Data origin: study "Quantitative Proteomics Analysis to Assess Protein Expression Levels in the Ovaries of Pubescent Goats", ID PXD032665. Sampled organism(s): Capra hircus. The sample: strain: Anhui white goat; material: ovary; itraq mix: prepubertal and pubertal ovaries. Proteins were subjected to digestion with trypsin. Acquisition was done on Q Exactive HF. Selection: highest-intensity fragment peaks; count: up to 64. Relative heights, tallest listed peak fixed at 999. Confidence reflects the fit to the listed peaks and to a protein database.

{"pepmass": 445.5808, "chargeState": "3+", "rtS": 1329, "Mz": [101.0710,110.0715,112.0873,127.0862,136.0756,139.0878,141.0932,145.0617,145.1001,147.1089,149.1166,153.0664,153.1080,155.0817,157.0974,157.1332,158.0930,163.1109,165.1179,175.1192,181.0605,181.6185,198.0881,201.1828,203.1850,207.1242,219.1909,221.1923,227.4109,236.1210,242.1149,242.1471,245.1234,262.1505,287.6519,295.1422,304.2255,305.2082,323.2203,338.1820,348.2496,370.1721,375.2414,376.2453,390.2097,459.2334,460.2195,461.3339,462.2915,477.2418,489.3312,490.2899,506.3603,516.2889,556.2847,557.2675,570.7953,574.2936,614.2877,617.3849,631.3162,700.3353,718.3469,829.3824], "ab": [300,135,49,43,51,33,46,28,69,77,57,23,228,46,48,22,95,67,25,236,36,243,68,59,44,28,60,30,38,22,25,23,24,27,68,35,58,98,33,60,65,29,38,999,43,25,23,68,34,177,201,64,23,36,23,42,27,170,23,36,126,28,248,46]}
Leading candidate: [iTRAQ8plex]-ALQSGPSQSR - 0.99
Modifications: an iTRAQ 8-plex tag on the N-terminus; Chemical formula: C48[13C]7H95N18[15N]O19; Calculated monoisotopic mass: 1333.7257 Da; Precursor mass error: -3.8 ppm; Bond coverage: 9 of 9; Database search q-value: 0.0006
Fragment assignments: y1 = 175.1192; y2 = 262.1505; y3 = 390.2097; y4 = 477.2418; y5 = 574.2936; y5^2+ = 287.6519; y6 = 631.3162; y7 = 718.3469; b1 = 376.2453; b2 = 489.3312; b3 = 617.3849; y1-NH3 = 158.0930; y2-NH3 = 245.1234; y4-H2O = 459.2334; y4-NH3 = 460.2195; y5-H2O = 556.2847; y5-NH3 = 557.2675; y6-NH3 = 614.2877; y7-H2O = 700.3353; y8-NH3 = 829.3824; a1 = 348.2496; a2 = 461.3339; int(GP-CO) = 127.0862; int(SG) = 145.0617; int(GP) = 155.0817; int(SGP) = 242.1149; int(QSGP) = 370.1721; imm Q = 101.0710; imm R-NH3 = 112.0873